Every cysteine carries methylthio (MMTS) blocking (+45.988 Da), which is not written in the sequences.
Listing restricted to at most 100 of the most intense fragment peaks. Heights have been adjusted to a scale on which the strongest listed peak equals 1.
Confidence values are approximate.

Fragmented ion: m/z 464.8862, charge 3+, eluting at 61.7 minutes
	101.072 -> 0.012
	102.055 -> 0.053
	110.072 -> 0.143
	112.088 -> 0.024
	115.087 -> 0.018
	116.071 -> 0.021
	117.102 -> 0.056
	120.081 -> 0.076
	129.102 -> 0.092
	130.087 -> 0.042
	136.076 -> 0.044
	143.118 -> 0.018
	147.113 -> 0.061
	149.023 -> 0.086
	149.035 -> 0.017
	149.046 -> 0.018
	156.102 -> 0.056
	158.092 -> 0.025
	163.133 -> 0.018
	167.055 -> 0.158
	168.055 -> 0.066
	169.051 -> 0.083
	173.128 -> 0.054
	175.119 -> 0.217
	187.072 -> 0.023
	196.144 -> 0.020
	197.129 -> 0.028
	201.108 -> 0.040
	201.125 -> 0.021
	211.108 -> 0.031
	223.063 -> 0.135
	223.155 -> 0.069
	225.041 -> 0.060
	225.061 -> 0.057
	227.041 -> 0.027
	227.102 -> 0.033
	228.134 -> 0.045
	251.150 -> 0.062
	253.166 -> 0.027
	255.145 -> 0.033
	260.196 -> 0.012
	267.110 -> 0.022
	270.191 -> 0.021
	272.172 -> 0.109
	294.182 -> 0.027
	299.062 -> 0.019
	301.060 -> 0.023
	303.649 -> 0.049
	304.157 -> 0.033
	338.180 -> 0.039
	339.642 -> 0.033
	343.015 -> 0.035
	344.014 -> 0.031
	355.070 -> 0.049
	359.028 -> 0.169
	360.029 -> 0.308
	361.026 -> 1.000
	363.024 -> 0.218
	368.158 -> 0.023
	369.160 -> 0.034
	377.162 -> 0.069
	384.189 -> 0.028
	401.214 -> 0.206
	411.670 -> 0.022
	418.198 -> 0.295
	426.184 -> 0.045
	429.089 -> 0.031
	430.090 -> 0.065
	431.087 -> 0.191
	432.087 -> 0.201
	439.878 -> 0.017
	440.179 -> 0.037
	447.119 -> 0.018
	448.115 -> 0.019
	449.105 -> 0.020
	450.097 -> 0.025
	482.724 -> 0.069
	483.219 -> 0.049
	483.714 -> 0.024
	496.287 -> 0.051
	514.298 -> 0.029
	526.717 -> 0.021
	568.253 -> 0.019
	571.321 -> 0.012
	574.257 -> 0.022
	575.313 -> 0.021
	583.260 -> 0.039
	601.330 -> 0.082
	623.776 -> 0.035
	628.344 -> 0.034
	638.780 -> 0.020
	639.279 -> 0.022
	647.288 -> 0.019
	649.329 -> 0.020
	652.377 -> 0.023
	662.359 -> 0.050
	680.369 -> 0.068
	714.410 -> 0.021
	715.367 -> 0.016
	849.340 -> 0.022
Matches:
* VQISPDSGGLPER with a calcium ion in place of two protons (+37.947 Da); the site is not settled (0.40)
Assignments:
imm Q	101.072
imm E	102.055
imm R-NH3	112.088
y(1)-NH3	158.092
y(1)	175.119
y(3) 2+	201.108
b(2)-NH3	211.108
b(2)	228.134
y(2)	304.157
y(3)-NH3	384.189
y(3)	401.214
y(4)-H2O	496.287
y(4)	514.298
y(10) 2+	526.717
y(5)	571.321
y(11)-H2O 2+	574.257
y(11) 2+	583.260
y(6)	628.344
y(12)-NH3 2+	638.780
y(12)-NH3 2+ isotope	639.279
y(12) 2+	647.288
y(7)	715.367

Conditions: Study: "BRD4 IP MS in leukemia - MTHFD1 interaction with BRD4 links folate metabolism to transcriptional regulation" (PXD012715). The sample analysed here came from Homo sapiens. The sample: material: nuclear extract of leukemia cells; extract: BRD4 immunopurification, on-bead digest. Peptides were produced with trypsin as the protease. The spectra come from Q Exactive, and fragmentation was by HCD.